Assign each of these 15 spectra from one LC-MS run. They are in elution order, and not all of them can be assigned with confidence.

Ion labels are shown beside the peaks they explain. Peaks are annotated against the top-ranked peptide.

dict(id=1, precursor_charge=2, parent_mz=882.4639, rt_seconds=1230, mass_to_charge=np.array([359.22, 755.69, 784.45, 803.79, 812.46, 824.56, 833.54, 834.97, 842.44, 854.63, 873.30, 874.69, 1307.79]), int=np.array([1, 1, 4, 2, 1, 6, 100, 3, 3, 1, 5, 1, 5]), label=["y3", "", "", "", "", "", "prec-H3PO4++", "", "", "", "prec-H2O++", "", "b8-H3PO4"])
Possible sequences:
1. [+229.1629]-K[+229.1629]SEVQAHS[+79.9663]PSR: tentative
Observed mass: 1762.913 Da

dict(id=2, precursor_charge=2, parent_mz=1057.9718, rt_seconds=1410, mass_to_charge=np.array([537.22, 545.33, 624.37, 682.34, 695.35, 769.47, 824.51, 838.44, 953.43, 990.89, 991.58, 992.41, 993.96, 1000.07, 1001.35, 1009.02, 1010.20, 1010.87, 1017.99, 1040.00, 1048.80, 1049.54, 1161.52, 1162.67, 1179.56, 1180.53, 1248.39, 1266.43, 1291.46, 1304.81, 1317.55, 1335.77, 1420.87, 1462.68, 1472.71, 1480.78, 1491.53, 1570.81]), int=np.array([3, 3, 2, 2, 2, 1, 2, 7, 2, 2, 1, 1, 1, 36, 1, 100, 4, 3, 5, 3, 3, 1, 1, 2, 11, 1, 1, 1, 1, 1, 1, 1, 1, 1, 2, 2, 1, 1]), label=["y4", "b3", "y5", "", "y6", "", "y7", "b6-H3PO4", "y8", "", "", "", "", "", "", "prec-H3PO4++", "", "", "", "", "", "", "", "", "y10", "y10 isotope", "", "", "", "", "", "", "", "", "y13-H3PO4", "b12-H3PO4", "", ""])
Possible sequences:
1. [+229.1629]-VSEHSS[+79.9663]PEEEASPHQR: good
2. [+229.1629]-VSEHS[+79.9663]SPEEEASPHQR: speculative
These differ only in where the modification sits.
Theoretical neutral mass: 2113.9269 Da | Precursor mass error: +1.0 ppm | Protein: Protein phosphatase 1 regulatory subunit 1B (Ppp1r1b, Q60829) | Taxon: Mus musculus | Observed mass: 2113.929 Da | Order taken from the database: V1-E3, H4-S6, P7-E8, P13-R16

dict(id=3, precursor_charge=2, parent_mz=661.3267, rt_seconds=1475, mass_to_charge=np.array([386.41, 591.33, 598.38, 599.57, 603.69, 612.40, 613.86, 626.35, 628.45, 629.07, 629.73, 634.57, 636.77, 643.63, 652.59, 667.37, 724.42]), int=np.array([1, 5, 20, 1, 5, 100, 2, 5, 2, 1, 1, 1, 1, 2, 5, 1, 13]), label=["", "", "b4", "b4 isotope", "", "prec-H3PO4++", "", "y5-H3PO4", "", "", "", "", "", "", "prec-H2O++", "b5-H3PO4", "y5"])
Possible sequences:
1. [+229.1629]-GVPDS[+79.9663]PERR: good
Theoretical neutral mass: 1320.6390 Da | Precursor mass error: -0.1 ppm | Protein: Glutamate decarboxylase 1 (Gad1, P48318) | Taxon: Mus musculus | Observed mass: 1320.639 Da | Order taken from the database: G1-D4, S5-R9

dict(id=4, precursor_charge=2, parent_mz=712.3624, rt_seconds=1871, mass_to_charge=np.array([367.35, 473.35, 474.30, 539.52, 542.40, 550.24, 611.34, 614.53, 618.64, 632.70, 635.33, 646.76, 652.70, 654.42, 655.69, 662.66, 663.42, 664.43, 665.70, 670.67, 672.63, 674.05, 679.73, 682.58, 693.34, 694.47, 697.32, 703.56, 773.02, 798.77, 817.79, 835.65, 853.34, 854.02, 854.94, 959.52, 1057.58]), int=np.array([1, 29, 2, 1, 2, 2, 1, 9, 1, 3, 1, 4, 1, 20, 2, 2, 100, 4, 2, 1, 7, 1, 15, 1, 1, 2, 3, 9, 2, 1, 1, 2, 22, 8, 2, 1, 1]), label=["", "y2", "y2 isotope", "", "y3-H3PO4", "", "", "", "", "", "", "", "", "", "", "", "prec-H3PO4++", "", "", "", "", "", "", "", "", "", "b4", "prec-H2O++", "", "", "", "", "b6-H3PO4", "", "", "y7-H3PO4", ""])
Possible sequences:
1. [+229.1629]-HGC[+57.0215]LSS[+79.9663]PK[+229.1629]: good
2. [+229.1629]-HGC[+57.0215]LS[+79.9663]SPK[+229.1629]: speculative
These differ only in where the modification sits.
Theoretical neutral mass: 1422.7096 Da | Precursor mass error: +0.4 ppm | Protein: Pleckstrin homology domain containing, family A member 5 (Plekha5, E9Q6H8) | Taxon: Mus musculus | Observed mass: 1422.710 Da | Order taken from the database: H1-L4, S5-S6, P7-K8

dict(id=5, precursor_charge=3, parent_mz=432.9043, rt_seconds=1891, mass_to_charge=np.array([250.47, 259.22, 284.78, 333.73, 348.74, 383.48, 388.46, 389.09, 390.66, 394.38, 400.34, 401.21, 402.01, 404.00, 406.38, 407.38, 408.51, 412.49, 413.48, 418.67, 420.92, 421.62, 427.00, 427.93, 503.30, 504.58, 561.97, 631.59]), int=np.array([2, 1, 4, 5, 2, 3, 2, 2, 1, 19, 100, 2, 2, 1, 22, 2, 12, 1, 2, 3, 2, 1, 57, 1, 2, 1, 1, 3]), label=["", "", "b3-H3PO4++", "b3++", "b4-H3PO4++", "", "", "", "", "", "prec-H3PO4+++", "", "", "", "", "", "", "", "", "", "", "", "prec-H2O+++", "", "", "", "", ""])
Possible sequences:
1. [+229.1629]-IRS[+79.9663]QTNLR: firm
Theoretical neutral mass: 1295.6914 Da | Precursor mass error: -0.2 ppm | Protein: Isoform 2 of MAP/microtubule affinity-regulating kinase 4 (Mark4, Q8CIP4-2) | Taxon: Mus musculus | Observed mass: 1295.691 Da | Order taken from the database: I1-S3, Q4-R8

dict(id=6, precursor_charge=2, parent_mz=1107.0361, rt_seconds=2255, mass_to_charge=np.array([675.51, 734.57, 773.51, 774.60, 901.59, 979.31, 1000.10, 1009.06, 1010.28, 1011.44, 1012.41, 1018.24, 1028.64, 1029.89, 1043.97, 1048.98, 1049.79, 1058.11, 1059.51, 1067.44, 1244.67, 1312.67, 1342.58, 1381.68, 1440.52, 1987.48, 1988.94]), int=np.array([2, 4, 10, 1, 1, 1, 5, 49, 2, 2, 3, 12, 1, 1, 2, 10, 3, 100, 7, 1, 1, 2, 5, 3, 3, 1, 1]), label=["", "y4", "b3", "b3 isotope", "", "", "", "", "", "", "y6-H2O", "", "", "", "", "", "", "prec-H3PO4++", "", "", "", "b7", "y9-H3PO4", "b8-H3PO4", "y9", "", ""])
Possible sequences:
1. [+229.1629]-K[+229.1629]ADS[+79.9663]RSES[+79.9663]PTC[+57.0215]K[+229.1629]: tentative
2. [+229.1629]-K[+229.1629]ADSRS[+79.9663]ES[+79.9663]PTC[+57.0215]K[+229.1629]: tentative
These differ only in where the modification sits.
Protein: FXYD domain-containing ion transport regulator 7 (Fxyd7, P59648) | Taxon: Mus musculus | Observed mass: 2212.058 Da

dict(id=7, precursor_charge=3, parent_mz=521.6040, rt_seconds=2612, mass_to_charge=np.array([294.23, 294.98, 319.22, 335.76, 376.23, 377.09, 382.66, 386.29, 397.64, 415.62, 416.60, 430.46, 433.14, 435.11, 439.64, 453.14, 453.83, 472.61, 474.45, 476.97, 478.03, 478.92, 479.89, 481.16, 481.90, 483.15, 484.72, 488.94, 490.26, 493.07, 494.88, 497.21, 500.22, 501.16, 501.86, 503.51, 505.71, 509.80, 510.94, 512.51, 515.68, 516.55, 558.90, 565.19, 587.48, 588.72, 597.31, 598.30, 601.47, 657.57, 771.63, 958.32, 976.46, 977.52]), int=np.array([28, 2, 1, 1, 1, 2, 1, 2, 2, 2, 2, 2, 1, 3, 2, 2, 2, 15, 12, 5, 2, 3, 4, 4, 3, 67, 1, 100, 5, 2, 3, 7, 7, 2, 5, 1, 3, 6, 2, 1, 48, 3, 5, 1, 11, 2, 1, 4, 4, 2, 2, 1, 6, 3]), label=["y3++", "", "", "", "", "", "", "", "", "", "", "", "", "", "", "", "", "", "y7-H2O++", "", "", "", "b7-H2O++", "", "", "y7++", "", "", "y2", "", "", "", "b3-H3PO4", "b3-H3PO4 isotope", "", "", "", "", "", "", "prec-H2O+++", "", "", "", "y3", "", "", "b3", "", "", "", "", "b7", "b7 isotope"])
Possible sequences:
1. [+229.1629]-NSS[+79.9663]PPPSPNK[+229.1629]: tentative
2. [+229.1629]-NS[+79.9663]SPPPSPNK[+229.1629]: speculative
These differ only in where the modification sits.
Protein: Plasma membrane calcium-transporting ATPase 1 (Atp2b1, G5E829) | Taxon: Mus musculus | Observed mass: 1561.790 Da

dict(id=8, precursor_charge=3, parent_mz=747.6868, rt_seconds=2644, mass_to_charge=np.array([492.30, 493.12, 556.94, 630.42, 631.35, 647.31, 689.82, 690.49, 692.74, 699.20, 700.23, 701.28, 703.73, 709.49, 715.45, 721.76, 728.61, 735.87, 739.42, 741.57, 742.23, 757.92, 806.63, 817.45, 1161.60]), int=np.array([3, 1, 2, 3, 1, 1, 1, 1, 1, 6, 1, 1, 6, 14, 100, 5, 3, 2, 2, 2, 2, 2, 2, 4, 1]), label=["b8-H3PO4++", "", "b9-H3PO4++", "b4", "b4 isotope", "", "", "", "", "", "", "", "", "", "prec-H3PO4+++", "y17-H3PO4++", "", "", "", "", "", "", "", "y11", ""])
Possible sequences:
1. [+229.1629]-AAEEARGS[+79.9663]ETLGGGGGGAAGTR: good
Theoretical neutral mass: 2240.0386 Da | Precursor mass error: +0.0 ppm | Protein: Sodium- and chloride-dependent GABA transporter 3 (Slc6a11, P31650) | Taxon: Mus musculus | Observed mass: 2240.039 Da | Order taken from the database: A1-E4, A5-L11, G12-R22

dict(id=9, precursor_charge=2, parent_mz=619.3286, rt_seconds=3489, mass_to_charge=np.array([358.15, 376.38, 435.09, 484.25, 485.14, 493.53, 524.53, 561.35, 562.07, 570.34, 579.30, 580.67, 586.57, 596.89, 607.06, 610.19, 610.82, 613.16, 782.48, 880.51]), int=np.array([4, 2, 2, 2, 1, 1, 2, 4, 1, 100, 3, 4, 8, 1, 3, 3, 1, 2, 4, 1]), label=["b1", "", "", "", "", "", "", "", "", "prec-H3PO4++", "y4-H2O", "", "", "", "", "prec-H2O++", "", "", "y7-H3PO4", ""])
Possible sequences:
1. [+229.1629]-QPSVT[+79.9663]LQR: tentative
2. [+229.1629]-QPS[+79.9663]VTLQR: speculative
These differ only in where the modification sits.
Protein: Disks large homolog 2 (Dlg2, Q91XM9) | Taxon: Mus musculus | Observed mass: 1236.643 Da

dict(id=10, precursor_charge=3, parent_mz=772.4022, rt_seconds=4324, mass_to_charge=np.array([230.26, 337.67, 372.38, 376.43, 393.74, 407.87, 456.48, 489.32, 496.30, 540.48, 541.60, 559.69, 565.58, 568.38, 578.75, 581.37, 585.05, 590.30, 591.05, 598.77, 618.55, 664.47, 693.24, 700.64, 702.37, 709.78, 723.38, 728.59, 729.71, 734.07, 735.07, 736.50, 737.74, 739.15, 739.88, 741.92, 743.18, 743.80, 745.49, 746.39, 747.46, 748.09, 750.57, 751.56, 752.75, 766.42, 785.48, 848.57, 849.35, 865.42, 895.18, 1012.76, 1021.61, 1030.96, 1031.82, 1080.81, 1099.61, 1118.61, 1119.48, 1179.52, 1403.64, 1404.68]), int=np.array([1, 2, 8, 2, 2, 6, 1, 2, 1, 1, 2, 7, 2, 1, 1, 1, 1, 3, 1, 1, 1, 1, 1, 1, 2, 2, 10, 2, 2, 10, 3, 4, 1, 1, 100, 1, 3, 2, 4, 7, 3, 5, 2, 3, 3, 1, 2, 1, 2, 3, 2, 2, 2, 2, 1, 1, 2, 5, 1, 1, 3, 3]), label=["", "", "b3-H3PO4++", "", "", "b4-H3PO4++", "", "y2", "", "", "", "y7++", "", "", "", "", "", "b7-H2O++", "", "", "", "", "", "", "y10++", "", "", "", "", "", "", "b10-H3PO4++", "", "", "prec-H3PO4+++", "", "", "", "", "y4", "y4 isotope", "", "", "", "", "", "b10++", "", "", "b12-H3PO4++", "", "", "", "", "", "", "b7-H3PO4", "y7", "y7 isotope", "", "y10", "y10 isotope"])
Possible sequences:
1. [+229.1629]-SK[+229.1629]S[+79.9663]APTSPC[+57.0215]DQELK[+229.1629]: fair
2. [+229.1629]-S[+79.9663]K[+229.1629]SAPTSPC[+57.0215]DQELK[+229.1629]: speculative
These differ only in where the modification sits.
Protein: Protein kinase C epsilon type (Prkce, P16054) | Taxon: Mus musculus | Observed mass: 2314.185 Da

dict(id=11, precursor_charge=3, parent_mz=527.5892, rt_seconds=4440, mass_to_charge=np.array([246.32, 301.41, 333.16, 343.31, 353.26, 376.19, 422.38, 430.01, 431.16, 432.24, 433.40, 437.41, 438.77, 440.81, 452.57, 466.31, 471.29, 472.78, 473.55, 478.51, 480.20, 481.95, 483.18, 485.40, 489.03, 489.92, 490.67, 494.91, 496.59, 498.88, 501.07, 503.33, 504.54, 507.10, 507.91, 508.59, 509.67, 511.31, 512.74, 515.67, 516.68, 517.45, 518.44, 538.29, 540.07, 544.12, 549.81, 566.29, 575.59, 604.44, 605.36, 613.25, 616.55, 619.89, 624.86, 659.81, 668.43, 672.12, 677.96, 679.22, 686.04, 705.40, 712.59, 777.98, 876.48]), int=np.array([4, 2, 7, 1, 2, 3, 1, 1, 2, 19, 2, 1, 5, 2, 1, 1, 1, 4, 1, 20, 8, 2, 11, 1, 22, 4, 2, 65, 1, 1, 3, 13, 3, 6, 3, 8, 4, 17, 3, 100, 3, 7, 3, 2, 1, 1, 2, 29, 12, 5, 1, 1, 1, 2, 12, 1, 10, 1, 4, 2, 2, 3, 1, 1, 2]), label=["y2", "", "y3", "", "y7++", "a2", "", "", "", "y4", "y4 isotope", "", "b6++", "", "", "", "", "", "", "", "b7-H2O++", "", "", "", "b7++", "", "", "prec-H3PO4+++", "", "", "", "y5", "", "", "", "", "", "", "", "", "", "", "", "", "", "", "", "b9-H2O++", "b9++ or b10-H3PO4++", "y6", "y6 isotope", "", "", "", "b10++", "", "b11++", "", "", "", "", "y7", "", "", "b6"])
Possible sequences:
1. [+229.1629]-SSAS[+79.9663]FSTTAVSAR: tentative
2. [+229.1629]-SS[+79.9663]ASFSTTAVSAR: speculative
3. [+229.1629]-SSASFS[+79.9663]TTAVSAR: speculative
4. [+229.1629]-S[+79.9663]SASFSTTAVSAR: speculative
These differ only in where the modification sits.
Protein: Syntaxin-binding protein 1 (Stxbp1, O08599) | Taxon: Mus musculus | Observed mass: 1579.746 Da

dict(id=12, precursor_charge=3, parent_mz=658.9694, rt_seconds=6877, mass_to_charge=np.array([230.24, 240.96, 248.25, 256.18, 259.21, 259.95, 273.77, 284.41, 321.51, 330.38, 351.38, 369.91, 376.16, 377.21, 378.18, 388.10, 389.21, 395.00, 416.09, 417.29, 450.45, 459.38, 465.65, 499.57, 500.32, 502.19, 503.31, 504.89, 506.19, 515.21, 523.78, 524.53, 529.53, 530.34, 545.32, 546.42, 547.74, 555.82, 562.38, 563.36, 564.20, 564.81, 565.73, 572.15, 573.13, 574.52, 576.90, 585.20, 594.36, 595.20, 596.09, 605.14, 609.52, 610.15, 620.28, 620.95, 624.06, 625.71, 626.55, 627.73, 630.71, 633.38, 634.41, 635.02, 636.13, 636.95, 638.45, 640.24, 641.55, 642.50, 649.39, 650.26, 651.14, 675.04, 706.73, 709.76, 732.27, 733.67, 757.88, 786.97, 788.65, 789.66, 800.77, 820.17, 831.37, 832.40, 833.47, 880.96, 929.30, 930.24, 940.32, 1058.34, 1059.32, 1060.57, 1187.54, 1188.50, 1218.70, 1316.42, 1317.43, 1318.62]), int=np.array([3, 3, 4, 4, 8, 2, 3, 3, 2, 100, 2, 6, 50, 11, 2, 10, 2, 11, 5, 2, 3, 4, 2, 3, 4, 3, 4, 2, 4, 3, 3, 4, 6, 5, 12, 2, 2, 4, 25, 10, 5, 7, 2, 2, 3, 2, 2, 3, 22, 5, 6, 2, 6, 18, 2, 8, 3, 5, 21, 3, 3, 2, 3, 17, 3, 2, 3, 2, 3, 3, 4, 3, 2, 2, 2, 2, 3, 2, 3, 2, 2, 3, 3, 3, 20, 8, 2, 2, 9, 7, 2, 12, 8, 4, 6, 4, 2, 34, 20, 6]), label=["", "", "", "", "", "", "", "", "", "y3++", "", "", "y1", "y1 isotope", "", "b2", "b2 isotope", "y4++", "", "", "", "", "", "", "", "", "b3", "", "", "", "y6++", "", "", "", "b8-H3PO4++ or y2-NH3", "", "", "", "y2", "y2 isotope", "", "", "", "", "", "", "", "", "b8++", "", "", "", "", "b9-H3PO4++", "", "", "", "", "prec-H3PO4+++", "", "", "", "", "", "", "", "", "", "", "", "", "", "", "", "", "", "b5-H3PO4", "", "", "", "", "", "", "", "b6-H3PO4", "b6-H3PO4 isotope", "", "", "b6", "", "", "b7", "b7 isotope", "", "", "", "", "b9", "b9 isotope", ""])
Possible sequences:
1. [+229.1629]-SADC[+57.0215]S[+79.9663]VEEEPWK[+229.1629]: good
Theoretical neutral mass: 1973.8848 Da | Precursor mass error: +0.8 ppm | Protein: Excitatory amino acid transporter 2 (Slc1a2, P43006) | Taxon: Mus musculus | Observed mass: 1973.886 Da | Order taken from the database: S1-A2, C4-V6

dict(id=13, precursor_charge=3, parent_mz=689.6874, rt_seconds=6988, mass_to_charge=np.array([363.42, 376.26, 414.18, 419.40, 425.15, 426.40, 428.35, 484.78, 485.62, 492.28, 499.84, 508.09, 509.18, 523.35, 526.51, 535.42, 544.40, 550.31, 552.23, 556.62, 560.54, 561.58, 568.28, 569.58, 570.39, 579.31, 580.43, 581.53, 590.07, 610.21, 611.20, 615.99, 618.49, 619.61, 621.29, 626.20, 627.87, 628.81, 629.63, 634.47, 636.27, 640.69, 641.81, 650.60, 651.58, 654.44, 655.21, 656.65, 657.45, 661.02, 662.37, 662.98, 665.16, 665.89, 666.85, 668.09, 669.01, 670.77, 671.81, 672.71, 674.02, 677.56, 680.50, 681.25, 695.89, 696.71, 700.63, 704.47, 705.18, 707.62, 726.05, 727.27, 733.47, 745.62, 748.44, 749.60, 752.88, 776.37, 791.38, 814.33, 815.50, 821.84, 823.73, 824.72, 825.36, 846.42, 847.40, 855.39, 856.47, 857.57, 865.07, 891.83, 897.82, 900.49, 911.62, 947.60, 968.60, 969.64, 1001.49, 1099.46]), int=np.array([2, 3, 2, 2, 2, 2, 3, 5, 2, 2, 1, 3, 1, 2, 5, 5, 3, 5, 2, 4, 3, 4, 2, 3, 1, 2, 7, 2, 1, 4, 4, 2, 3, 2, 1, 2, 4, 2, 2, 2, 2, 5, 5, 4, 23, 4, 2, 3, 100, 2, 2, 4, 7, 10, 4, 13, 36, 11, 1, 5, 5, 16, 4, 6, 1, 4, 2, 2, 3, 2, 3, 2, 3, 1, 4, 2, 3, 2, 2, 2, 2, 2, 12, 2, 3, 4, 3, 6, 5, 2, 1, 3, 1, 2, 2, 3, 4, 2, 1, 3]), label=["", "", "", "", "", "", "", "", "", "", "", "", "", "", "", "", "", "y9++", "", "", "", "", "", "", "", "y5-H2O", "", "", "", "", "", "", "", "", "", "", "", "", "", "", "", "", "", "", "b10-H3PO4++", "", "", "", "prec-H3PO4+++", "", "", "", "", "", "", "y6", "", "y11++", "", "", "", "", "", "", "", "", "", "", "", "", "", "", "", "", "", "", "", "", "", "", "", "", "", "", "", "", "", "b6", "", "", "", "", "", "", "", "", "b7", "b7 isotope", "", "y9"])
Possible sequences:
1. [+229.1629]-ALPDTQITS[+79.9663]YAATLHR: good
2. [+229.1629]-ALPDTQIT[+79.9663]SYAATLHR: speculative
These differ only in where the modification sits.
Theoretical neutral mass: 2066.0401 Da | Precursor mass error: +0.1 ppm | Protein: Hyccin 2 (Hycc2, Q8C729) | Taxon: Mus musculus | Observed mass: 2066.040 Da | Order taken from the database: A1-T5, T8-Y10, A11-R16

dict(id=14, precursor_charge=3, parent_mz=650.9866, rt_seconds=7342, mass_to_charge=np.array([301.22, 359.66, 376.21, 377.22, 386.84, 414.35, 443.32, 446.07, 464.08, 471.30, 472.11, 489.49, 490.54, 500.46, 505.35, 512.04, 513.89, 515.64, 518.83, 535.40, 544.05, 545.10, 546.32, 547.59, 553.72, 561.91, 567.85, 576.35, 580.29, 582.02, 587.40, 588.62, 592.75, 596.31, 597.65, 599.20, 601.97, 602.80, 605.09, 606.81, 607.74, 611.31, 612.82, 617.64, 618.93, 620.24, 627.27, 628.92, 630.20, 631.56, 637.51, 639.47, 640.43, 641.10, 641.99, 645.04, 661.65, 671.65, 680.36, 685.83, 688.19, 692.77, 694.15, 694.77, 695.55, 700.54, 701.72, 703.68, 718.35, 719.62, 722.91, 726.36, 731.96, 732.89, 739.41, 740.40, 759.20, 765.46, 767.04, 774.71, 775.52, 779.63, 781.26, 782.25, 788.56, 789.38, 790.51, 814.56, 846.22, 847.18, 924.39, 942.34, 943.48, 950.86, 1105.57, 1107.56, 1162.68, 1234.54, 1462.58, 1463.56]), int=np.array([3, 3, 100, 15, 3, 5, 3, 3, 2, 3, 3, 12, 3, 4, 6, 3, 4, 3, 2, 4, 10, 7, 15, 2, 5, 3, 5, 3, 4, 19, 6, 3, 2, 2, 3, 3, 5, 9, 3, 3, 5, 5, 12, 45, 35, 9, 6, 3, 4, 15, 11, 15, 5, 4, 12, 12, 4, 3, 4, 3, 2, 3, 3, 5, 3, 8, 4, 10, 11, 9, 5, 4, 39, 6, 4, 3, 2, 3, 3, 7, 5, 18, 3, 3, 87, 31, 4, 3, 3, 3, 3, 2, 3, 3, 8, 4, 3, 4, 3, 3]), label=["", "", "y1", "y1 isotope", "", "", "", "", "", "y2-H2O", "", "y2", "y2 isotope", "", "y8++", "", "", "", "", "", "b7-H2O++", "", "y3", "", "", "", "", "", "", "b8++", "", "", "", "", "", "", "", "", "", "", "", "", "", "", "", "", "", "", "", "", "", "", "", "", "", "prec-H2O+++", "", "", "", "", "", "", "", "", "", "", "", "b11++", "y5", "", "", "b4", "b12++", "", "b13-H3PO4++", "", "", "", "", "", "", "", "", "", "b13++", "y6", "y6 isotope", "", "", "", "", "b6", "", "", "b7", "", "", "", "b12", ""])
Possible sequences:
1. [+229.1629]-SS[+79.9663]LEDTYGAGDGLK[+229.1629]: tentative
2. [+229.1629]-S[+79.9663]SLEDTYGAGDGLK[+229.1629]: speculative
These differ only in where the modification sits.
Protein: IQ motif and SEC7 domain-containing protein 2 (Iqsec2, Q5DU25) | Taxon: Mus musculus | Observed mass: 1949.938 Da

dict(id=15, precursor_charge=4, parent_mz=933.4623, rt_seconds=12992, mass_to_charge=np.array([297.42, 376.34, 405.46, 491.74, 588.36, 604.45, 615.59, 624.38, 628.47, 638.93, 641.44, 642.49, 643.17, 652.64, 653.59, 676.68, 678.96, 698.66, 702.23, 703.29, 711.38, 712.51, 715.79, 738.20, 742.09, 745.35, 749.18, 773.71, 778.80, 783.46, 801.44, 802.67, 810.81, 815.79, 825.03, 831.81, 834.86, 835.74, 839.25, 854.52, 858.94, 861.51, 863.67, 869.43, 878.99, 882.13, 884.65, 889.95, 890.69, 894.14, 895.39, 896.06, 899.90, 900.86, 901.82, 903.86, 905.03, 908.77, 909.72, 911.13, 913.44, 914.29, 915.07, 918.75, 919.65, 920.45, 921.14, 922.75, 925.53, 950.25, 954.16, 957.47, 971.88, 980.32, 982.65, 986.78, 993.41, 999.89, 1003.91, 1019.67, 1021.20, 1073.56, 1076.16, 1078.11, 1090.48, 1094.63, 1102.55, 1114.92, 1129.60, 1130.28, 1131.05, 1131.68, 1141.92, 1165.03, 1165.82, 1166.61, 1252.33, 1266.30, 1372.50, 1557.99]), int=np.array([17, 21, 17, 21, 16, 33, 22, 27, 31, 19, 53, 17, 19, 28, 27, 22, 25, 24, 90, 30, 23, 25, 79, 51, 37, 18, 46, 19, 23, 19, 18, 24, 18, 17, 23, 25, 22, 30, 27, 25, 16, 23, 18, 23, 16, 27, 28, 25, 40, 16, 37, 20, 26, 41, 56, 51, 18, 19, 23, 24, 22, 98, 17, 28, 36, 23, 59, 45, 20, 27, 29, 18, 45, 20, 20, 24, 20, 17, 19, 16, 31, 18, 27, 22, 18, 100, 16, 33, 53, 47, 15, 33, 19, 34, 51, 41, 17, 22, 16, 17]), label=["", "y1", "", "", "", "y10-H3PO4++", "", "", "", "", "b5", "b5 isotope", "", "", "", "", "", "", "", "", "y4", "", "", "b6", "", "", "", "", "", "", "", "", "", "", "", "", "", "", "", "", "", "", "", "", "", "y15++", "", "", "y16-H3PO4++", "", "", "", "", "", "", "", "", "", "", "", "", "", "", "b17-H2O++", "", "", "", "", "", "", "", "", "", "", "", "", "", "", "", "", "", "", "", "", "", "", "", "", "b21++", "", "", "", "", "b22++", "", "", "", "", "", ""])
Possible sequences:
1. [+229.1629]-GASPVPESSLTADLLSVDAFAAPS[+79.9663]PASTAS[+79.9663]PAK[+229.1629]: tentative
2. [+229.1629]-GASPVPESSLTADLLSVDAFAAPSPAS[+79.9663]TAS[+79.9663]PAK[+229.1629]: speculative
3. [+229.1629]-GASPVPESSLTADLLSVDAFAAPSPAST[+79.9663]AS[+79.9663]PAK[+229.1629]: speculative
4. [+229.1629]-GASPVPESSLTADLLSVDAFAAPS[+79.9663]PAS[+79.9663]TASPAK[+229.1629]: speculative
These differ only in where the modification sits.
Observed mass: 3729.820 Da

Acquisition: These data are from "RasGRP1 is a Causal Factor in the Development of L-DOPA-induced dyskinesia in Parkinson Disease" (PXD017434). The sample originates from Mus musculus. The sample: material: striatum; treatment: L-DOPA; extract: phosphopeptide enrichment (Fe-NTA). Enzymatic digestion was performed using trypsin. The peptide ions were fragmented by CID; the mass spectrometer was Orbitrap Fusion. Fragments were measured at unit resolution, so match them within 0.5 m/z.